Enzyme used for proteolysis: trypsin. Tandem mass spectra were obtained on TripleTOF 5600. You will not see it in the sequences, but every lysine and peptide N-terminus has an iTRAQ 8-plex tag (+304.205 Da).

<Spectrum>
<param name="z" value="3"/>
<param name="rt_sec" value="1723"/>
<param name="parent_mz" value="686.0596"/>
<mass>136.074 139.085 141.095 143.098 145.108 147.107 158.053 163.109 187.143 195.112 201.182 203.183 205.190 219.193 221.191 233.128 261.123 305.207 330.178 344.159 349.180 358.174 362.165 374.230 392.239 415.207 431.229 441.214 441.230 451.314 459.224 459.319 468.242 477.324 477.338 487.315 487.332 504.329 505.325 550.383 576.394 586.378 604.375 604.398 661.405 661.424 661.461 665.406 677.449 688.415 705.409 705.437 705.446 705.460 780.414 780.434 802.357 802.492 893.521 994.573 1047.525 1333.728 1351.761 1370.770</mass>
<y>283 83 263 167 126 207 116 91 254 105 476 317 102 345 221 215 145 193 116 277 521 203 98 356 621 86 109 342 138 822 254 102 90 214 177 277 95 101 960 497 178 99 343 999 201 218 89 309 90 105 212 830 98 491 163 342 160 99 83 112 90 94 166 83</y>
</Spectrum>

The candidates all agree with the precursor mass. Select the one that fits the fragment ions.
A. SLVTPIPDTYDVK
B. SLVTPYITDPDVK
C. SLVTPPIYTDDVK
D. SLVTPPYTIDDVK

Answer: D

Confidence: 99%
Marked peaks: imm. Y = 136.074; int. PPY = 358.174; b1+ = 392.239; y1+ = 451.314; int. TPPY = 459.224; a2+ = 477.338; b2-H2O+ = 487.315; b2+ = 505.325; y2+ = 550.383; a3+ = 576.394; b3-H2O+ = 586.378; b3+ = 604.398; y3+ = 665.406; a4+ = 677.449; b4+ = 705.446; y4+ = 780.434; b5+ = 802.492; y5+ = 893.521; y6+ = 994.573; y9-H2O+ = 1333.728; y9+ = 1351.761